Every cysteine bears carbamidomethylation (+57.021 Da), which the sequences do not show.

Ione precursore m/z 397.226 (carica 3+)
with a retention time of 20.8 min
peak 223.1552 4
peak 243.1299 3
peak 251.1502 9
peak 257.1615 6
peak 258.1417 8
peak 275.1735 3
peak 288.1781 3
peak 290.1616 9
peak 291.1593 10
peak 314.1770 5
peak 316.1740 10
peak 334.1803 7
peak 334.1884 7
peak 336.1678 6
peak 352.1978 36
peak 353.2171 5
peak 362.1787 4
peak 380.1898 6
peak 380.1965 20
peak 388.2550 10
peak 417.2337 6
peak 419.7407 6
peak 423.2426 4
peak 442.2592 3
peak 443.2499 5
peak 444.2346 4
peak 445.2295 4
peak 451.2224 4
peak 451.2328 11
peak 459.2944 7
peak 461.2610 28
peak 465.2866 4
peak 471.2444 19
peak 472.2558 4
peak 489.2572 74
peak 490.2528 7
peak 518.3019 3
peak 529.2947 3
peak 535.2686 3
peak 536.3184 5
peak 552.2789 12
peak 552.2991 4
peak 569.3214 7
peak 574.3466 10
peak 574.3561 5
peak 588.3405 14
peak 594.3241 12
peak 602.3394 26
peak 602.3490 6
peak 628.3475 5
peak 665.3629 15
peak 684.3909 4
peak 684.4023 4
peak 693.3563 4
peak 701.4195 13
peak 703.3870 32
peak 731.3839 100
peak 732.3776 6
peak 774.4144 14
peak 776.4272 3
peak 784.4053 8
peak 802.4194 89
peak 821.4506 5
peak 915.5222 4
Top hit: HLTHLEAIQK, 99%
Mods: none
Elemental formula: C53H88N16O15
Intensity explained: 69%
Bonds covered: 7 of 9
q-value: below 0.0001
Neutral mass: 1188.656 Da
Residues the ladder does not order: H1-L2, Q9-K10
Fragment ions: 731.3839 (b6), 802.4194 (b7), 489.2572 (b4), 352.1978 (b3), 703.3870 (a6), 461.2610 (y8-18^2), 602.3394 (b5), 471.2444 (b4-18), 588.3405 (y5), 701.4195 (y6), 451.2328 (int. HLEA), 574.3466 (a5), 388.2550 (y3), 251.1502 (b2), 258.1417 (y2-17), 784.4053 (b7-18), 334.1884 (b3-18), 459.2944 (y4), 257.1615 (y2-18), 380.1898 (int. HLE), 419.7407 (y7^2), 821.4506 (y7-17), 684.3909 (y6-17), 223.1552 (a2), 518.3019 (y9-17^2), 275.1735 (y2)

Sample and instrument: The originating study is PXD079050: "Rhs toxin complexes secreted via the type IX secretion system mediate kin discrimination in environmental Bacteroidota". Organism of origin: Chryseobacterium nematophagum. Conditions of this sample: material: culture supernatant (secreted proteins); time: overnight culture; extract: TCA precipitation. Digestion protease: trypsin. MS/MS acquired on timsTOF HT.